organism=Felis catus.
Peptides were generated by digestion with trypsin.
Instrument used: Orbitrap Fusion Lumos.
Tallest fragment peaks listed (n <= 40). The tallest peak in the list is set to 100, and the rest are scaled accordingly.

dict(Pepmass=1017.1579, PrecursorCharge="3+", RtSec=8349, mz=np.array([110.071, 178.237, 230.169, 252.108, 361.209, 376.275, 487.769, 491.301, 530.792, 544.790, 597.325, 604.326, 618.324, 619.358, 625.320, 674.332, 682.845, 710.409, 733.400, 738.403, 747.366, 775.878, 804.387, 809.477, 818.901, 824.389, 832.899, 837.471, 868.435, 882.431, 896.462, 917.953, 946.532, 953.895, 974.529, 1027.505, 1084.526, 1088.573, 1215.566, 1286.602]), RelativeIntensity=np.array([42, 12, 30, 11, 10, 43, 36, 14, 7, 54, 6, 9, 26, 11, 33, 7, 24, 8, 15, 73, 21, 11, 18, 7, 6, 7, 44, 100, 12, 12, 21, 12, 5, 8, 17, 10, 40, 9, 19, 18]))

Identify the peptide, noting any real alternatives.
- (+229.16)-MTYLVHNFEEGGGVAMGMYNQDK(+229.16) | 99%

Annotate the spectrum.
imm. H (110.071), cleaved tag (230.169), HN internal (252.108), b1 (361.209), y1 (376.275), b6^2 (487.769), y2 (491.301), b7^2 (544.790), a3 (597.325), b8^2 (618.324), y3 (619.358), b3 (625.320), b9-NH3^2 (674.332), b9^2 (682.845), a4 (710.409), y4 (733.400), b4 (738.403), b10^2 (747.366), b11^2 (775.878), b12^2 (804.387), a5 (809.477), b13-NH3^2 (824.389), b13^2 (832.899), b5 (837.471), b14^2 (882.431), y5 (896.462), b15^2 (917.953), a6 (946.532), b6 (974.529), y6 (1027.505), y7 (1084.526), b7 (1088.573), y8 (1215.566), y9 (1286.602)